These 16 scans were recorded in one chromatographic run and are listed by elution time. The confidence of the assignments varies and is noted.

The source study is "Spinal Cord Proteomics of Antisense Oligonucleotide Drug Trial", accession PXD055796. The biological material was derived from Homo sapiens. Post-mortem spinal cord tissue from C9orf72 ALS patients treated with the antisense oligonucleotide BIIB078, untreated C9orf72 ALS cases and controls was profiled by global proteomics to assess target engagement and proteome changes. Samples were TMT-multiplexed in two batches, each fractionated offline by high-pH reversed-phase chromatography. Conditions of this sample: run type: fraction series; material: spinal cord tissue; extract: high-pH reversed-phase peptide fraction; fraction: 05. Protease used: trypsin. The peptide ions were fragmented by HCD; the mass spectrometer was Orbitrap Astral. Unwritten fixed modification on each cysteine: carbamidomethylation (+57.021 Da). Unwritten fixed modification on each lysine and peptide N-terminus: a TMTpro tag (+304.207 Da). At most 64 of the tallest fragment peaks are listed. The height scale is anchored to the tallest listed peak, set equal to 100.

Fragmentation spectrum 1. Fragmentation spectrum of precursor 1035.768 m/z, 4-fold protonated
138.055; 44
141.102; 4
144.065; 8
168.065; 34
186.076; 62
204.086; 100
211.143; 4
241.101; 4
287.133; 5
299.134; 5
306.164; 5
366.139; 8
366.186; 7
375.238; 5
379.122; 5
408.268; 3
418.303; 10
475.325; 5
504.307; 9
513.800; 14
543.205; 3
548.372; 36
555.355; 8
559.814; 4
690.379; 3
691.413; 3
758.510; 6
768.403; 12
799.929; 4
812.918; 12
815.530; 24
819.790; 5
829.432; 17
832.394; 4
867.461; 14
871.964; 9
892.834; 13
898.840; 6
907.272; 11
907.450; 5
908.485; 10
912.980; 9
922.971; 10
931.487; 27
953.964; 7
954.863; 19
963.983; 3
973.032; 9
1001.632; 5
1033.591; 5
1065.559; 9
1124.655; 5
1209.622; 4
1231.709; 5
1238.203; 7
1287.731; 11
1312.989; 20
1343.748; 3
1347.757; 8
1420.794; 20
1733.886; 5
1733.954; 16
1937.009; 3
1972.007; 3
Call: LHINHNN(+1647.61)LTESVGPLPK with an M+1 precursor
Probability: 0.90
Close rivals: n/a
Monoisotopic mass: 4138.0336 Da | Neutral mass: 4139.043 Da (M+1 peak)
Peak annotations: 138.055 -> ox HexNAc fragment; 144.065 -> ox HexNAc fragment; 168.065 -> ox HexNAc-2H2O; 186.076 -> ox HexNAc-H2O; 204.086 -> ox HexNAc; 211.143 -> internal PL; 366.139 -> ox HexHexNAc; 408.268 -> y5^2; 418.303 -> b1; 548.372 -> y2; 555.355 -> b2; 758.510 -> y4; 815.530 -> y5; 867.461 -> b13^2; 898.840 -> Y1^3; 1001.632 -> y7; 1033.591 -> b6; 1231.709 -> y9; 1343.748 -> b9-18; 1347.757 -> Y1^2; 1420.794 -> Y1+Fuc^2; 1733.954 -> b13

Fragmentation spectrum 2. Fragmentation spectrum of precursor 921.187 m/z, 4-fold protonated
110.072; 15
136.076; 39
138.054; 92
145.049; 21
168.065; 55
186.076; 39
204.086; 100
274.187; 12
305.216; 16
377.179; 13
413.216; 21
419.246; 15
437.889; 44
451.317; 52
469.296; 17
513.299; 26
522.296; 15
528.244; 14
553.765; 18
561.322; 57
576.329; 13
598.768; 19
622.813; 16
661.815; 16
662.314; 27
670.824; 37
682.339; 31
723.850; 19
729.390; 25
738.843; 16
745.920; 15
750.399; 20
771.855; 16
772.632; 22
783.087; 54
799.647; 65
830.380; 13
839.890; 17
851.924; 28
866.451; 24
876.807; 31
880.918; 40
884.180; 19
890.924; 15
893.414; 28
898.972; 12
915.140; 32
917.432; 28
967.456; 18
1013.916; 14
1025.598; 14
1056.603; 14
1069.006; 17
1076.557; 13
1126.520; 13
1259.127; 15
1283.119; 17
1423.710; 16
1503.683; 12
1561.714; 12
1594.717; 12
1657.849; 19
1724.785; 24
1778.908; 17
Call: NYFHYNQSYPPTYNVK plus an N-glycan near 1038 Da; its composition is open
Probability: 0.90
Close rivals: n/a
Neutral mass: 3680.719 Da
Peak annotations: 110.072 -> immonium H; 136.076 -> immonium Y; 138.054 -> ox HexNAc fragment; 168.065 -> ox HexNAc-2H2O; 186.076 -> ox HexNAc-H2O; 204.086 -> ox HexNAc; 305.216 -> whole tag; 377.179 -> internal YNV; 451.317 -> y1; 513.299 -> y6^2; 670.824 -> b8-18^2; 729.390 -> b3; 799.647 -> Y2+Fuc^4; 866.451 -> b4; 1025.598 -> y6; 1126.520 -> b6-17; 1423.710 -> Y1^2; 1503.683 -> b9-18

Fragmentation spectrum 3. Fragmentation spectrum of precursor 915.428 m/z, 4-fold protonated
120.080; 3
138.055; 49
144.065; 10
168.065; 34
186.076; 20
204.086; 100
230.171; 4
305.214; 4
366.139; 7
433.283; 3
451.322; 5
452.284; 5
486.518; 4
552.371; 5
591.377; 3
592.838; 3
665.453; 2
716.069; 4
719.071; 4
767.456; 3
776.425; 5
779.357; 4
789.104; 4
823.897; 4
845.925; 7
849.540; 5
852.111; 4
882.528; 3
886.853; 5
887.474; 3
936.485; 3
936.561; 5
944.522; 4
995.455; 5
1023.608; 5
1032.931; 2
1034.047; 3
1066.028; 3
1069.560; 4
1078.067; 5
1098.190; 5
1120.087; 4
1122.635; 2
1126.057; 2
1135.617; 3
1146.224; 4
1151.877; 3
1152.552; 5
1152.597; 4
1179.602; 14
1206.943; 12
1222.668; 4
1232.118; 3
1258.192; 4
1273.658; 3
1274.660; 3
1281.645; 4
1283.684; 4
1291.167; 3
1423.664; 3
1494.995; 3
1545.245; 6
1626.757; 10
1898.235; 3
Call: GN(+1501.56)YSCFVSSPSITK with an M+2 precursor
Probability: 0.90
Close rivals: n/a
Monoisotopic mass: 3655.6830 Da | Neutral mass: 3657.683 Da (M+2 peak)
Peak annotations: 120.080 -> immonium F; 138.055 -> ox HexNAc fragment; 144.065 -> ox HexNAc fragment; 168.065 -> ox HexNAc-2H2O; 186.076 -> ox HexNAc-H2O; 204.086 -> ox HexNAc; 305.214 -> whole tag; 366.139 -> ox HexHexNAc; 451.322 -> y1; 552.371 -> y2; 665.453 -> y3; 849.540 -> y5; 936.561 -> y6; 1023.608 -> y7; 1078.067 -> Y0^2; 1179.602 -> Y1^2

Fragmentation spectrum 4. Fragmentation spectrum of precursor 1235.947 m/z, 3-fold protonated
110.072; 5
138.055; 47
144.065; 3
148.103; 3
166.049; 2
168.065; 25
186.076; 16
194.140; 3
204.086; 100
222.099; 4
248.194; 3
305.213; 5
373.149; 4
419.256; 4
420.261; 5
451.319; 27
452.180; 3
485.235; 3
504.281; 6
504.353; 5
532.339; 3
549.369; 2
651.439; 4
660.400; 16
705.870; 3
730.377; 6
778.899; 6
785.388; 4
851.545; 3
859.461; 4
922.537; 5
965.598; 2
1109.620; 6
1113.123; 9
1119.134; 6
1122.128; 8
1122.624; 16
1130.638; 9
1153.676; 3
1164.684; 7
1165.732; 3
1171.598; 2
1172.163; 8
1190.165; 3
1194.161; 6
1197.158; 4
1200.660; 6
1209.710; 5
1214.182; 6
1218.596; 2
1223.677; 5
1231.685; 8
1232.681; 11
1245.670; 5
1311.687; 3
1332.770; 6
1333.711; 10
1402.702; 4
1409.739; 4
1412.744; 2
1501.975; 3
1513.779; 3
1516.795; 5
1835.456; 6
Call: NLQVYNATSNSLTVK carrying about 1445 Da of N-glycan of unsettled composition, taking the precursor as the M+1 isotope peak
Probability: 0.90
Close rivals: n/a
Neutral mass: 3704.819 Da
Peak annotations: 138.055 -> ox HexNAc fragment; 144.065 -> ox HexNAc fragment; 168.065 -> ox HexNAc-2H2O; 186.076 -> ox HexNAc-H2O; 204.086 -> ox HexNAc; 305.213 -> whole tag; 419.256 -> b1; 451.319 -> y1; 504.281 -> internal LQVY; 504.353 -> a2; 532.339 -> b2; 651.439 -> y3; 660.400 -> b3; 851.545 -> y5; 922.537 -> b5; 965.598 -> y6; 1130.638 -> Y0^2; 1153.676 -> y8; 1333.711 -> Y2^2; 1409.739 -> b10

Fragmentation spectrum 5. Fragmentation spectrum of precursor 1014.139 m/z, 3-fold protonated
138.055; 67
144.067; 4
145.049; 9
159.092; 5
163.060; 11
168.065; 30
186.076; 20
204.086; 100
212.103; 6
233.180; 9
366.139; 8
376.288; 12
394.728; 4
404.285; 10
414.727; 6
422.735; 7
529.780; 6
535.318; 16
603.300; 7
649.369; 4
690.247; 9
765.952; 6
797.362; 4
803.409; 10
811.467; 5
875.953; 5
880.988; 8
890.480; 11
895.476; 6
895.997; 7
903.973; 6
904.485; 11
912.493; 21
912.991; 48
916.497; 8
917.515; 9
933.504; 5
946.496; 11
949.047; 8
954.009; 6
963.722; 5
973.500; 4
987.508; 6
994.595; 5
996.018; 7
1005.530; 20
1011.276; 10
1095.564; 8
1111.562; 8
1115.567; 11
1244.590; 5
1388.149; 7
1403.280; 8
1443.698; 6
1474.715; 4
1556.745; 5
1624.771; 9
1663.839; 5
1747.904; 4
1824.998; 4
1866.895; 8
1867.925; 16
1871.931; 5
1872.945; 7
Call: VMN(+1216.42)STAISLQWNR
Probability: 0.90
Close rivals: n/a
Monoisotopic mass: 3039.3913 Da | Neutral mass: 3039.395 Da
Peak annotations: 138.055 -> ox HexNAc fragment; 144.067 -> ox HexNAc fragment; 159.092 -> immonium W; 168.065 -> ox HexNAc-2H2O; 186.076 -> ox HexNAc-H2O; 204.086 -> ox HexNAc; 366.139 -> ox HexHexNAc; 376.288 -> a1; 404.285 -> b1; 535.318 -> b2; 603.300 -> y4; 649.369 -> b3; 803.409 -> y6; 890.480 -> b6-18; 912.493 -> Y0^2; 916.497 -> y7; 1115.567 -> Y2^2

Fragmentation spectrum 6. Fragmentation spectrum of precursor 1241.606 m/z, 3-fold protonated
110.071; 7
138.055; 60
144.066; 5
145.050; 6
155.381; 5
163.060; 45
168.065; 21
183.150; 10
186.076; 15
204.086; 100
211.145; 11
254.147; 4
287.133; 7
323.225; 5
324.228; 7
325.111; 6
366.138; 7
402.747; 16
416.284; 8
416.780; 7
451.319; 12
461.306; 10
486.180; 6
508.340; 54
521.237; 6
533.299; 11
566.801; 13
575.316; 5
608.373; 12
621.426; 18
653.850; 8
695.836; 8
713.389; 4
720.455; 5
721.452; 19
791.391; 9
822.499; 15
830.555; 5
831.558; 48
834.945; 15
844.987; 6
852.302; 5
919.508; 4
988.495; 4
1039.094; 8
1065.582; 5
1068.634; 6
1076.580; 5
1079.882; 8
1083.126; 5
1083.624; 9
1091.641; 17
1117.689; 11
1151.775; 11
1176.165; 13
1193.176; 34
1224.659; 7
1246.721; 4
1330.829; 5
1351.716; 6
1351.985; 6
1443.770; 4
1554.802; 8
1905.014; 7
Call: GVFITN(+1540.53)ETGQPLIGK
Probability: 0.90
Close rivals: n/a
Monoisotopic mass: 3721.7940 Da | Neutral mass: 3721.796 Da
Peak annotations: 138.055 -> ox HexNAc fragment; 144.066 -> ox HexNAc fragment; 168.065 -> ox HexNAc-2H2O; 183.150 -> internal PL-28; 186.076 -> ox HexNAc-H2O; 204.086 -> ox HexNAc; 211.145 -> internal PL; 287.133 -> internal TGQ; 324.228 -> internal PLI; 366.138 -> ox HexHexNAc; 416.284 -> y5^2; 451.319 -> y1; 461.306 -> b2; 508.340 -> y2; 608.373 -> b3; 621.426 -> y3; 721.452 -> b4; 822.499 -> b5; 831.558 -> y5; 919.508 -> b6-17; 1065.582 -> b7; 1091.641 -> Y0^2; 1117.689 -> y8; 1193.176 -> Y1^2; 1246.721 -> y9; 1351.716 -> b10

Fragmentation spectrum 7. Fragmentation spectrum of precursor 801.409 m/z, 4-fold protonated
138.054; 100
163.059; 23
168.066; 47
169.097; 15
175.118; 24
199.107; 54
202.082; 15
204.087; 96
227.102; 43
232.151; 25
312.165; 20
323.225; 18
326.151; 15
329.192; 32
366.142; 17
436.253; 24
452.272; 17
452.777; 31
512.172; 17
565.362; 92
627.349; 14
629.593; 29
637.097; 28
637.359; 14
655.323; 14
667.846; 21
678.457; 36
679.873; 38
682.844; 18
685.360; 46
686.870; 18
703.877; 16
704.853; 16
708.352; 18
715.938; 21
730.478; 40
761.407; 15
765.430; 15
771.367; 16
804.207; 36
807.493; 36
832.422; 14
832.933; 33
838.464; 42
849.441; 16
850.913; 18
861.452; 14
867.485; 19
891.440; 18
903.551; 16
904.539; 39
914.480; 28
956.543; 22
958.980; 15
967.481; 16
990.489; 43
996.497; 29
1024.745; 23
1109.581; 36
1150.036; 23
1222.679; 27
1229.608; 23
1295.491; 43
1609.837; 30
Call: NCTLLLSNVSPELGGK, carrying an N-glycan of composition HexNAc2Hex3 (+892.317 Da) at an undetermined site
Probability: 0.90
Close rivals: n/a
Neutral mass: 3201.607 Da
Peak annotations: 138.054 -> ox HexNAc fragment; 168.066 -> ox HexNAc-2H2O; 204.087 -> ox HexNAc; 366.142 -> ox HexHexNAc; 452.777 -> y6^2; 565.362 -> y3; 637.359 -> y10-18^2; 678.457 -> y4; 679.873 -> Y2^4; 807.493 -> y5; 838.464 -> Y1^3; 904.539 -> y6

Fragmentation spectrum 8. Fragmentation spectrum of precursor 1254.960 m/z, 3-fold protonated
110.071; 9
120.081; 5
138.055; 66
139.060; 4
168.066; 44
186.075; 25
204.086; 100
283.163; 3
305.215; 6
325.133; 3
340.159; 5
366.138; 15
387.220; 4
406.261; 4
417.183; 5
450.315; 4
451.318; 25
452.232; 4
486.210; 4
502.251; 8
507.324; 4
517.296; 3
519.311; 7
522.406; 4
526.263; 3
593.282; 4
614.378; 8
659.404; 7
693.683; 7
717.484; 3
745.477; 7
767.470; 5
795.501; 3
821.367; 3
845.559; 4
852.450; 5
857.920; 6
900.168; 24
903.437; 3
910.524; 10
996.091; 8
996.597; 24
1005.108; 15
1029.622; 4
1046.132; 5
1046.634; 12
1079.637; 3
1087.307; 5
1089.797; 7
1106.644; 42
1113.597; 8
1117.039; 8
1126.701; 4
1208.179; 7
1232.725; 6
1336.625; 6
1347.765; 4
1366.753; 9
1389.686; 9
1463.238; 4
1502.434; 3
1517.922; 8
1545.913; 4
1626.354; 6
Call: VDIIVANLTVTDK carrying about 1753 Da of N-glycan of unsettled composition, taking the precursor as the M+1 isotope peak
Probability: 0.90
Close rivals: n/a
Neutral mass: 3761.858 Da
Peak annotations: 138.055 -> ox HexNAc fragment; 168.066 -> ox HexNAc-2H2O; 186.075 -> ox HexNAc-H2O; 204.086 -> ox HexNAc; 305.215 -> whole tag; 366.138 -> ox HexHexNAc; 451.318 -> y1; 519.311 -> b2; 614.378 -> b3-18; 717.484 -> a4; 745.477 -> b4; 1005.108 -> Y0^2; 1029.622 -> b7; 1106.644 -> Y1^2; 1208.179 -> Y2^2

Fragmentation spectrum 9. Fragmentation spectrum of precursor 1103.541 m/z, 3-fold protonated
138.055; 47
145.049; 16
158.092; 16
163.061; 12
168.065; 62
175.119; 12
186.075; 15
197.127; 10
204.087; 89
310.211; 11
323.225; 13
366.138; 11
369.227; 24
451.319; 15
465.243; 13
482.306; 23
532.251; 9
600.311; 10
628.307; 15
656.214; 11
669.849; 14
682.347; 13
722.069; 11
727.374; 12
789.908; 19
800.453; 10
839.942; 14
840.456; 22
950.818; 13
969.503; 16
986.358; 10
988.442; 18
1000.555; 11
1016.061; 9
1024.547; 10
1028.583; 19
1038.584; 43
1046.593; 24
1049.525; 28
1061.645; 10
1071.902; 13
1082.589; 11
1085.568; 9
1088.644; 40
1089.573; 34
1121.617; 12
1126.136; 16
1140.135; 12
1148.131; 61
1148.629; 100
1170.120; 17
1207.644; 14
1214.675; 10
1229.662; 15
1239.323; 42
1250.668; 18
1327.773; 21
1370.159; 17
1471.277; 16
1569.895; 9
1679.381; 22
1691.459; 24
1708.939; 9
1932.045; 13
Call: CYVIELN(+1216.42)TTIVLPPR
Probability: 0.90
Close rivals: n/a
Monoisotopic mass: 3307.5952 Da | Neutral mass: 3307.601 Da
Peak annotations: 138.055 -> ox HexNAc fragment; 158.092 -> y1-17; 168.065 -> ox HexNAc-2H2O; 175.119 -> y1; 186.075 -> ox HexNAc-H2O; 204.087 -> ox HexNAc; 310.211 -> internal VLP; 366.138 -> ox HexHexNAc; 369.227 -> y3; 465.243 -> b1; 482.306 -> y4; 600.311 -> a2; 628.307 -> b2; 727.374 -> b3; 840.456 -> b4; 969.503 -> b5; 1046.593 -> Y0^2; 1082.589 -> b6; 1148.131 -> Y1^2; 1148.629 -> Y1^2 M+1

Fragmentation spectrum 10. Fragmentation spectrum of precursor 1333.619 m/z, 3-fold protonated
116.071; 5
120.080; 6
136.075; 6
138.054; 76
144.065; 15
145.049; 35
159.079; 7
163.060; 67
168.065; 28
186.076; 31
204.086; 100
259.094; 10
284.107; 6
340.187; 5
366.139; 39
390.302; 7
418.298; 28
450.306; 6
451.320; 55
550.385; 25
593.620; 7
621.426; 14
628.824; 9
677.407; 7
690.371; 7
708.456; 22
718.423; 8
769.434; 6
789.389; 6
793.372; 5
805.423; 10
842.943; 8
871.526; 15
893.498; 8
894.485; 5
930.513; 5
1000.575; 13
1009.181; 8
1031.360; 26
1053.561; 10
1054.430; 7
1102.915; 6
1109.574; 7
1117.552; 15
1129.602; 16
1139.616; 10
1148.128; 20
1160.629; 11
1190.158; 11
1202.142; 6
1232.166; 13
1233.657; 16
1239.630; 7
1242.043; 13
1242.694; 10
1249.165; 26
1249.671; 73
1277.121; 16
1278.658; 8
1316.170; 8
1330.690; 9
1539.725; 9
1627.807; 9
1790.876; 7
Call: LWN(+1702.58)STFLEEYSAVK with an M+1 precursor
Probability: 0.90
Close rivals: n/a
Monoisotopic mass: 3996.8257 Da | Neutral mass: 3997.835 Da (M+1 peak)
Peak annotations: 120.080 -> immonium F; 136.075 -> immonium Y; 138.054 -> ox HexNAc fragment; 144.065 -> ox HexNAc fragment; 168.065 -> ox HexNAc-2H2O; 186.076 -> ox HexNAc-H2O; 204.086 -> ox HexNAc; 259.094 -> internal EE; 366.139 -> ox HexHexNAc; 390.302 -> a1; 418.298 -> b1; 451.320 -> y1; 550.385 -> y2; 621.426 -> y3; 708.456 -> y4; 718.423 -> b3; 871.526 -> y5; 1000.575 -> y6; 1009.181 -> Y4^3; 1053.561 -> b6; 1129.602 -> y7; 1148.128 -> Y0^2; 1242.694 -> y8; 1249.671 -> Y1^2; 1278.658 -> b8-17

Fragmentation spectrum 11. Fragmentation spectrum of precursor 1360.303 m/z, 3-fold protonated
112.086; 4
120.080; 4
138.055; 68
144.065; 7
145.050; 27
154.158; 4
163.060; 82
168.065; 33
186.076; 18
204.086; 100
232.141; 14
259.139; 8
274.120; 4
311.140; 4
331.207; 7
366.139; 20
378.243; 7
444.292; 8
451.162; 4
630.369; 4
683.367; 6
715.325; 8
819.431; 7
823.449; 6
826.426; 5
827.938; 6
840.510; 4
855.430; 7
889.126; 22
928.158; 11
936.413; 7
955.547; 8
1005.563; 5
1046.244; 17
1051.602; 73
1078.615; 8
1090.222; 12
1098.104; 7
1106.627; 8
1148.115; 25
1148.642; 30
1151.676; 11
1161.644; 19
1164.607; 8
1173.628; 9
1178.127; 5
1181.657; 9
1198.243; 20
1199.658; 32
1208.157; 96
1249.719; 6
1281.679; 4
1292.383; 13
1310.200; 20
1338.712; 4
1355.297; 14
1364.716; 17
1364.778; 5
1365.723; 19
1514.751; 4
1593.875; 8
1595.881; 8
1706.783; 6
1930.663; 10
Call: N(+1864.63)VTTVLNDPNPIWLVGR with an M+2 precursor
Probability: 0.90
Close rivals: n/a
Monoisotopic mass: 4075.8678 Da | Neutral mass: 4077.887 Da (M+2 peak)
Peak annotations: 112.086 -> immonium R-17; 138.055 -> ox HexNAc fragment; 144.065 -> ox HexNAc fragment; 168.065 -> ox HexNAc-2H2O; 186.076 -> ox HexNAc-H2O; 204.086 -> ox HexNAc; 232.141 -> y2; 331.207 -> y3; 366.139 -> ox HexHexNAc; 444.292 -> y4; 630.369 -> y5; 840.510 -> y7; 1051.602 -> y9; 1106.627 -> Y0^2; 1161.644 -> b8; 1208.157 -> Y1^2; 1593.875 -> y14

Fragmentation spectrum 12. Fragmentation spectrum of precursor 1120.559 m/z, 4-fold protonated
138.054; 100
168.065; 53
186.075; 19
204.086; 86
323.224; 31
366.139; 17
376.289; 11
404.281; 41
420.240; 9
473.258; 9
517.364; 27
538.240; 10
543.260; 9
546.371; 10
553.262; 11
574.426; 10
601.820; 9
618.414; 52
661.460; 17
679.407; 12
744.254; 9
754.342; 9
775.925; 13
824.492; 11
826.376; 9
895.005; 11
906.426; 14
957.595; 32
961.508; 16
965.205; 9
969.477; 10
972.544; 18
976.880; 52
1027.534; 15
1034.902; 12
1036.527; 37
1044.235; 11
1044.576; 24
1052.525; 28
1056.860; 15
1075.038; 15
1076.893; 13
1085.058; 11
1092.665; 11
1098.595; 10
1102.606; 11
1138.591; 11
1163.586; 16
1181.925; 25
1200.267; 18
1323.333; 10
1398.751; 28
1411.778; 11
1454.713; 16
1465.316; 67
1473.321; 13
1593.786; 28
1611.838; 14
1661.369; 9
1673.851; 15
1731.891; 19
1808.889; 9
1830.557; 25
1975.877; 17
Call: no reliable match
Neutral mass: 4478.207 Da

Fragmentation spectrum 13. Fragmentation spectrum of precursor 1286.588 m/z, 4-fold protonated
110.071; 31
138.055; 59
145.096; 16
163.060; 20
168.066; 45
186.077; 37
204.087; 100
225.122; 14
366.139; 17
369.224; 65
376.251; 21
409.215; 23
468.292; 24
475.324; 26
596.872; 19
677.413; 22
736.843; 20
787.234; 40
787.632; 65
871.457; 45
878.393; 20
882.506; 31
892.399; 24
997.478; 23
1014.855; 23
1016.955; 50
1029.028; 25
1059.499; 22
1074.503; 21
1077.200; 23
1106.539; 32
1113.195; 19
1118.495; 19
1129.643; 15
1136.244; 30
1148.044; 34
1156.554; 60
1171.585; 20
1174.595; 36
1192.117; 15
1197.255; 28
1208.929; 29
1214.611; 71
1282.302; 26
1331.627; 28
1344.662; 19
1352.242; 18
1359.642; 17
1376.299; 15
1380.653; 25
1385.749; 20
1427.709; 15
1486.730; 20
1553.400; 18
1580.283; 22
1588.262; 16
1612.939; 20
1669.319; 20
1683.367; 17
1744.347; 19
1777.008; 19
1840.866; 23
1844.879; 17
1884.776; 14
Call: none found
Neutral mass: 5142.323 Da

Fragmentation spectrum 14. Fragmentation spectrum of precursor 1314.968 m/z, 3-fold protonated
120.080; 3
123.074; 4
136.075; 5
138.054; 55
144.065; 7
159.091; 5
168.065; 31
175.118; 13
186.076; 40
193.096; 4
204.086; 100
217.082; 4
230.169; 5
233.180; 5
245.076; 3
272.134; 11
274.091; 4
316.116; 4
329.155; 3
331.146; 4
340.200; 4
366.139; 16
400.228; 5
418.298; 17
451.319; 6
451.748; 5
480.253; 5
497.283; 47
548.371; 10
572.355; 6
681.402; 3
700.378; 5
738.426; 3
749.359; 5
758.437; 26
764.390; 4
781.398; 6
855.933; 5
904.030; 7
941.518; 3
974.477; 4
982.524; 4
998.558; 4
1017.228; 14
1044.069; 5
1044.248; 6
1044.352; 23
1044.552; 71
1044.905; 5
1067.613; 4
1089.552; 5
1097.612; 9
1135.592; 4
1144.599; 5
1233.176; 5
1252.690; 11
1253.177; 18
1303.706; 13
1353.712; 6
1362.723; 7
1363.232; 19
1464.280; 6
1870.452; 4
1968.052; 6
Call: IGPGEPLELLCN(+1419.50)VSGALPPAGR with an M+2 precursor
Probability: 0.90
Close rivals: n/a
Monoisotopic mass: 3939.8717 Da | Neutral mass: 3941.882 Da (M+2 peak)
Peak annotations: 138.054 -> ox HexNAc fragment; 144.065 -> ox HexNAc fragment; 168.065 -> ox HexNAc-2H2O; 175.118 -> y1; 186.076 -> ox HexNAc-H2O; 204.086 -> ox HexNAc; 366.139 -> ox HexHexNAc; 400.228 -> y4; 418.298 -> b1; 480.253 -> y5-17; 497.283 -> y5; 681.402 -> y7; 738.426 -> y8; 758.437 -> b5; 1097.612 -> b8; 1362.723 -> Y1^2; 1363.232 -> Y1^2 M+1; 1464.280 -> Y2^2

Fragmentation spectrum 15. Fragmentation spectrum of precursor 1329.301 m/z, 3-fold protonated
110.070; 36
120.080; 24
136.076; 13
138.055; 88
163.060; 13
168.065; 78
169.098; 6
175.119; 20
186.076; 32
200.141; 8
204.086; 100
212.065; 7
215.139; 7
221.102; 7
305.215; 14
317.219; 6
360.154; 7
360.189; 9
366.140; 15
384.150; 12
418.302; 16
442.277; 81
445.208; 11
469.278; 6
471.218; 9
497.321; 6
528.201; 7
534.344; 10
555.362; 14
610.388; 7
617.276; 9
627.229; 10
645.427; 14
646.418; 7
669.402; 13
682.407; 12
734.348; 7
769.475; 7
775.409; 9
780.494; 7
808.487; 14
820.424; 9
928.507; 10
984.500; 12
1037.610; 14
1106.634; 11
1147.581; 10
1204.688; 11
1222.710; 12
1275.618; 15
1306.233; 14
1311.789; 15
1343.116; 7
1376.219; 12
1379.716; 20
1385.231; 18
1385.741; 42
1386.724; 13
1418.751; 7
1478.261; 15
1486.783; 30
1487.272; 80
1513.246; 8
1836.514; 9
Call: LNLYLDSVN(+1216.42)ETQFCVNIPAVR
Probability: 0.90
Close rivals: n/a
Monoisotopic mass: 3984.8721 Da | Neutral mass: 3984.881 Da
Peak annotations: 120.080 -> immonium F; 136.076 -> immonium Y; 138.055 -> ox HexNAc fragment; 168.065 -> ox HexNAc-2H2O; 169.098 -> internal PA; 175.119 -> y1; 186.076 -> ox HexNAc-H2O; 204.086 -> ox HexNAc; 305.215 -> whole tag; 366.140 -> ox HexHexNAc; 418.302 -> b1; 442.277 -> y4; 528.201 -> ox Hex2HexNAc; 555.362 -> y5; 645.427 -> b3; 669.402 -> y6; 780.494 -> a4; 808.487 -> b4; 928.507 -> y8; 1204.688 -> b8-18; 1222.710 -> b8; 1385.231 -> Y0^2; 1385.741 -> Y0^2 M+1; 1486.783 -> Y1^2

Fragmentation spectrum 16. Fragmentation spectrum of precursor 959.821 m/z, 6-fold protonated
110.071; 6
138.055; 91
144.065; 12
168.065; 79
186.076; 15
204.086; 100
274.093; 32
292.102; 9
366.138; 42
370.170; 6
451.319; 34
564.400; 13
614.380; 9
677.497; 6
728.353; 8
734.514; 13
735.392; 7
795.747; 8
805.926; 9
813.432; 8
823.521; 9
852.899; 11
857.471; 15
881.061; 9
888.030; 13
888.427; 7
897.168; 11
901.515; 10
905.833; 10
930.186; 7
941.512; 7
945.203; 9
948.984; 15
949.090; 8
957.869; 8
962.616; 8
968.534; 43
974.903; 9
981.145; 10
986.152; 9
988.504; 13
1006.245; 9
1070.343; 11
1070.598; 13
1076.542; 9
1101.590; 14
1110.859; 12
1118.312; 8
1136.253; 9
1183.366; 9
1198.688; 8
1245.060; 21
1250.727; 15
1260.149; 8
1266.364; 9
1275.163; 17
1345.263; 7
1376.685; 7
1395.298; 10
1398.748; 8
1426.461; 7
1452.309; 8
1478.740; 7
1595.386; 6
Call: QLVEIEKVVLHPN(+2204.77)YSQVDIGLIK with an M+2 precursor
Probability: 0.90
Close rivals: n/a
Monoisotopic mass: 5750.8731 Da | Neutral mass: 5752.882 Da (M+2 peak)
Peak annotations: 110.071 -> immonium H; 138.055 -> ox HexNAc fragment; 144.065 -> ox HexNAc fragment; 168.065 -> ox HexNAc-2H2O; 186.076 -> ox HexNAc-H2O; 204.086 -> ox HexNAc; 274.093 -> ox NeuAc-H2O; 292.102 -> ox NeuAc; 366.138 -> ox HexHexNAc; 451.319 -> y1; 564.400 -> y2; 677.497 -> y3; 734.514 -> y4; 949.090 -> b11^2; 962.616 -> y6; 1250.727 -> Y1^3; 1426.461 -> Y4^3